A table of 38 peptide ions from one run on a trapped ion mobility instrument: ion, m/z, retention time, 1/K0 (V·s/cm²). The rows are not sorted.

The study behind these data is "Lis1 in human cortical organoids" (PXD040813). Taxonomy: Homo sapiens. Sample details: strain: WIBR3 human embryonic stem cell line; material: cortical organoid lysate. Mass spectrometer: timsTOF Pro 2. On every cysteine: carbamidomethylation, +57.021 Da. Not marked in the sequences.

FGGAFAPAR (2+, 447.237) RT 26.3 min; 1/K0 = 0.749
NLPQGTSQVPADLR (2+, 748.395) RT 37.5 min; 1/K0 = 0.951
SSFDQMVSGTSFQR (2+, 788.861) RT 48.8 min; 1/K0 = 0.985
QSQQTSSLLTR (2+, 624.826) RT 18.5 min; 1/K0 = 0.905
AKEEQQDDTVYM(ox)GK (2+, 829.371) RT 8.3 min; 1/K0 = 1.003
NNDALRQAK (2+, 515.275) RT 1.9 min; 1/K0 = 0.816
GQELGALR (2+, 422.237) RT 17.9 min; 1/K0 = 0.761
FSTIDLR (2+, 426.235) RT 36.1 min; 1/K0 = 0.762
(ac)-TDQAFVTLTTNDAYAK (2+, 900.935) RT 65.2 min; 1/K0 = 1.120
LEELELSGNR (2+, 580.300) RT 33.6 min; 1/K0 = 0.854
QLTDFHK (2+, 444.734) RT 10.4 min; 1/K0 = 0.775
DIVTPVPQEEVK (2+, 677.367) RT 41.9 min; 1/K0 = 0.929
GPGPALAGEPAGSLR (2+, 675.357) RT 35.5 min; 1/K0 = 0.962
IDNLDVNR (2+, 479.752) RT 19.5 min; 1/K0 = 0.802
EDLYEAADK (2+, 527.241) RT 20.7 min; 1/K0 = 0.823
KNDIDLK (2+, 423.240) RT 7.2 min; 1/K0 = 0.752
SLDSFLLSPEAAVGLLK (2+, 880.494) RT 95.1 min; 1/K0 = 1.055
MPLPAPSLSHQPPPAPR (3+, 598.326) RT 42.3 min; 1/K0 = 0.912
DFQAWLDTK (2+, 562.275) RT 56.8 min; 1/K0 = 0.843
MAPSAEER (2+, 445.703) RT 5.0 min; 1/K0 = 0.751
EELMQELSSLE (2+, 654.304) RT 74.5 min; 1/K0 = 0.892
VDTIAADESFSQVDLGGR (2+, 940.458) RT 55.6 min; 1/K0 = 1.080
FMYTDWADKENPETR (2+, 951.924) RT 45.7 min; 1/K0 = 1.103
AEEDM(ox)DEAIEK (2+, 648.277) RT 11.7 min; 1/K0 = 0.884
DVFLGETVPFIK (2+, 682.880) RT 75.7 min; 1/K0 = 0.931
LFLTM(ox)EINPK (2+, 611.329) RT 49.4 min; 1/K0 = 0.935
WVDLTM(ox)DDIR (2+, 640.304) RT 49.8 min; 1/K0 = 0.919
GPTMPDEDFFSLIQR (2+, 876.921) RT 77.7 min; 1/K0 = 1.037
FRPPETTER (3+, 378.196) RT 12.0 min; 1/K0 = 0.664
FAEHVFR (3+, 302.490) RT 20.4 min; 1/K0 = 0.661
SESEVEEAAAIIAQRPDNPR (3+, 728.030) RT 52.6 min; 1/K0 = 0.974
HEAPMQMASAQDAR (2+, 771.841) RT 17.0 min; 1/K0 = 0.943
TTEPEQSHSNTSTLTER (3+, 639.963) RT 11.2 min; 1/K0 = 0.809
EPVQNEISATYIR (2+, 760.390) RT 43.2 min; 1/K0 = 0.972
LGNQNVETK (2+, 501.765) RT 6.6 min; 1/K0 = 0.800
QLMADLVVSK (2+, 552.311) RT 46.6 min; 1/K0 = 0.854
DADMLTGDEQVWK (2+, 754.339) RT 54.0 min; 1/K0 = 0.971
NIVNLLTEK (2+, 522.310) RT 51.0 min; 1/K0 = 0.834